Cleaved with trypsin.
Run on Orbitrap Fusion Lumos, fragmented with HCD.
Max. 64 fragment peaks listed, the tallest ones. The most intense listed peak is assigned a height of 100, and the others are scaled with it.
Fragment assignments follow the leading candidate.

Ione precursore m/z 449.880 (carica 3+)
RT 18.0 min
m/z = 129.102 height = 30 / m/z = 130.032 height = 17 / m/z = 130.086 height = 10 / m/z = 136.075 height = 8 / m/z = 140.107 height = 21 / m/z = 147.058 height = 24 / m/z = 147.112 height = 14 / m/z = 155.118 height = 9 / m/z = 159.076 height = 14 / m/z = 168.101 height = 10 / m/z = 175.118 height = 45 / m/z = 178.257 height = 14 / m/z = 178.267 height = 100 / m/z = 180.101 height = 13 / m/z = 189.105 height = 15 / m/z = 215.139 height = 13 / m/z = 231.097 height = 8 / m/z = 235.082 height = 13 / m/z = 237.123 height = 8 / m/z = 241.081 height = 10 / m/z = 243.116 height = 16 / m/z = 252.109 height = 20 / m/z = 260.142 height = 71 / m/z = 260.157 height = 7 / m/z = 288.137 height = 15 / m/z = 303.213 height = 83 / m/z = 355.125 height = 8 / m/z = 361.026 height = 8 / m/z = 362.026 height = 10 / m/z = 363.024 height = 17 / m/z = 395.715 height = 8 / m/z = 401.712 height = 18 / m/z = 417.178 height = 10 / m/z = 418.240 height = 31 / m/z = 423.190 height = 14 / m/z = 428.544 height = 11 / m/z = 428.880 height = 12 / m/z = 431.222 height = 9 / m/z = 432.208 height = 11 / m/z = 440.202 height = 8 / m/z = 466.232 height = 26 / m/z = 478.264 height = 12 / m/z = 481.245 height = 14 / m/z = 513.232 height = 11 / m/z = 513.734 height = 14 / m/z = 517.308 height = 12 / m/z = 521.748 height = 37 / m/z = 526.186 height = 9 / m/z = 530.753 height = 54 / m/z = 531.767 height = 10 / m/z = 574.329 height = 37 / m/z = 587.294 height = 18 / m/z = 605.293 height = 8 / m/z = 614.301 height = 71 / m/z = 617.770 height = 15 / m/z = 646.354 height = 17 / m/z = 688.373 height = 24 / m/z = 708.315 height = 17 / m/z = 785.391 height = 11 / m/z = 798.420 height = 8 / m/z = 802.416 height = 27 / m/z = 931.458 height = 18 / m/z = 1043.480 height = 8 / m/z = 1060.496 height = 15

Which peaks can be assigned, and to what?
[(175.118, "y1 +R"), (303.213, "y2 +K"), (418.240, "y3 +D"), (517.308, "y4 +V"), (574.329, "y5 +G"), (688.373, "y6 +N"), (802.416, "y7 +N"), (401.712, "y7^2+"), (931.458, "y8 +E"), (466.232, "y8^2+"), (1060.496, "y9 +E"), (530.753, "y9^2+"), (587.294, "y10^2+ +L"), (288.137, "b2 +C(+71.04)L"), (417.178, "b3 +E"), (785.391, "y7-17"), (1043.480, "y9-17"), (521.748, "y9-18^2+"), (147.058, "a1"), (260.142, "a2")]

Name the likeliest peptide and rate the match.
C(+71.04)LEENNGVDKR
Probability correct: 0.90

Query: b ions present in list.
b2 and b3.